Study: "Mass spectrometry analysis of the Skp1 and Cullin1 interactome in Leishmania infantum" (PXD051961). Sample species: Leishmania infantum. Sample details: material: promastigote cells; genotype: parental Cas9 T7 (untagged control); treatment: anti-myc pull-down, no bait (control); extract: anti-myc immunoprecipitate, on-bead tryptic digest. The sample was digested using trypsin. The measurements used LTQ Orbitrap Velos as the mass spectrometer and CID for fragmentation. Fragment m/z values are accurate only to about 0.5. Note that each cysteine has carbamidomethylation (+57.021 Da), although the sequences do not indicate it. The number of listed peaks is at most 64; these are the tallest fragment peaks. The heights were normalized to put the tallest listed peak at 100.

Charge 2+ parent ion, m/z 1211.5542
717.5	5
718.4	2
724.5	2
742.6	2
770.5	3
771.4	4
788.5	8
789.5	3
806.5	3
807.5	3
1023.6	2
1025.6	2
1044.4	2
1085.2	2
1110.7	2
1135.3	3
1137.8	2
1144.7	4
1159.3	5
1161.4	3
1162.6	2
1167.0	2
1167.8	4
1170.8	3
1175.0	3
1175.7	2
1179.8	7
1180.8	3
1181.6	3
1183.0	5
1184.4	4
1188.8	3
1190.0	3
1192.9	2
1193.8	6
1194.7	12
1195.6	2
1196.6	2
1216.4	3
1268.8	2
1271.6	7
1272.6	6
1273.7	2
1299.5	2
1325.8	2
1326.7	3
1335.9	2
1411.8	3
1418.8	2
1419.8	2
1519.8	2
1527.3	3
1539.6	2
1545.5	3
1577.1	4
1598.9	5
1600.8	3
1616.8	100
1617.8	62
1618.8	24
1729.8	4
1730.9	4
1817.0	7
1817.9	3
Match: TM[+15.9949]SQAASIPTFTFSEECELTR 0.99
PTMs: oxidation on M2 | Formula: C102H160N26O38S2 | Precursor mass error: +4.5 ppm | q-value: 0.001 | Measured neutral mass: 2421.094 Da | Order not fixed by the main ion series: T1-A6, P9-F11, T12-F13, S14-E15, E16-R21
Labelled peaks: 788.5 [b8-H2O]; 806.5 [b8]; 807.5 [y6]; 1023.6 [y8]; 1271.6 [y10]; 1272.6 [y10 iso1]; 1616.8 [y13]; 1617.8 [y13 iso1]; 1729.8 [y14]; 1730.9 [y14 iso1]; 1817.0 [y15]; 1817.9 [y15 iso1]